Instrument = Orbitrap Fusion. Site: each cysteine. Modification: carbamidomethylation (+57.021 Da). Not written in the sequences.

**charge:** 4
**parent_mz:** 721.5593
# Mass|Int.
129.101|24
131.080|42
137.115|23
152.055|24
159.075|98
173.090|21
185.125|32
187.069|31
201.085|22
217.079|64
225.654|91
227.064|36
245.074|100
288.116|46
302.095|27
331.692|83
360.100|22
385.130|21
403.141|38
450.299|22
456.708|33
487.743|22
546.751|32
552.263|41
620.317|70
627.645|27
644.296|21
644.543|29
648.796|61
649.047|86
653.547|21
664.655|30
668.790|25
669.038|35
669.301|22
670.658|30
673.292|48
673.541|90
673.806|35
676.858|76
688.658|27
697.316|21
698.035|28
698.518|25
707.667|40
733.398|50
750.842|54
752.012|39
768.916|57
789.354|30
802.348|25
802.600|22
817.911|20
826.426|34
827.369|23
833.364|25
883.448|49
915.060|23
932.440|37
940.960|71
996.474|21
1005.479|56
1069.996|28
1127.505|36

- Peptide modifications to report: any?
  Yes, namely a heavy SILAC label on K15, phosphorylation on S19, a heavy SILAC label on R23 and a heavy SILAC label on R24.

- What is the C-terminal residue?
  That is arginine (R).

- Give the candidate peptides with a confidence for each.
  TGEDEDEEDNDALLK[Label:13C(6)15N(2)]ENES[Phospho]PDVR[Label:13C(6)15N(4)]R[Label:13C(6)15N(4)]
Confidence in the match: confident
Other possibilities: none in contention

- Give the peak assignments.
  {"a2": 131.080, "b2": 159.075, "y1": 185.125, "internal-GE": 187.069, "internal-ED-CO": 217.079, "y3^2": 225.654, "internal-ED-H2O": 227.064, "internal-ED": 245.074, "b3": 288.116, "internal-GED": 302.095, "y5^2": 331.692, "internal-DED": 360.100, "b4-H2O": 385.130, "b4": 403.141, "y3": 450.299, "y8-H3PO4^2": 487.743, "y9-H3PO4^2": 552.263, "y10-H3PO4^2": 620.317, "y10^2": 669.301, "y11-H3PO4^2": 676.858, "y12-H3PO4^2": 733.398, "y13-H3PO4^2": 768.916, "y13^2": 817.911, "y14-H3PO4^2": 826.426, "y15-H3PO4^2": 883.448, "y15^2": 932.440, "y16-H3PO4^2": 940.960, "y17-H3PO4^2": 1005.479}